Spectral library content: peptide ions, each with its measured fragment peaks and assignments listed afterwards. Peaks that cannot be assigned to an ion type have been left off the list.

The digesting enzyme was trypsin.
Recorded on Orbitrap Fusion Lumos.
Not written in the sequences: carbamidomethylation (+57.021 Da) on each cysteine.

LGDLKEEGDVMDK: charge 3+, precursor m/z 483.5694
1335.607 100 y12,
129.102 93 y1-18,
922.381 89 y8,
1050.475 78 y9,
1163.561 51 y10,
262.139 43 y2,
793.338 39 y7,
393.179 33 y3,
664.296 28 y6,
904.369 28 y8-18,
492.248 28 y4,
147.113 26 y1,
1278.586 18 y11,
171.113 15 b2,
286.139 14 b3,
242.186 13 int LK,
1317.592 13 y12-18,
130.086 12 y1-17,
143.118 11 a2,
607.276 6 y5,
371.226 6 int LKE,
517.231 6 y9-17^2,
104.053 5 immonium M,
244.130 5 y2-18,
775.322 4 y7-18,
414.234 4 int GDLK,
486.255 4 int DLKE,
272.125 4 int GDV,
573.278 3 y10-18^2,
247.074 3 int MD,
957.448 3 b9,
346.142 3 int DVM,
302.097 2 int EGD,
245.113 2 y2-17
Estimated probability: 0.99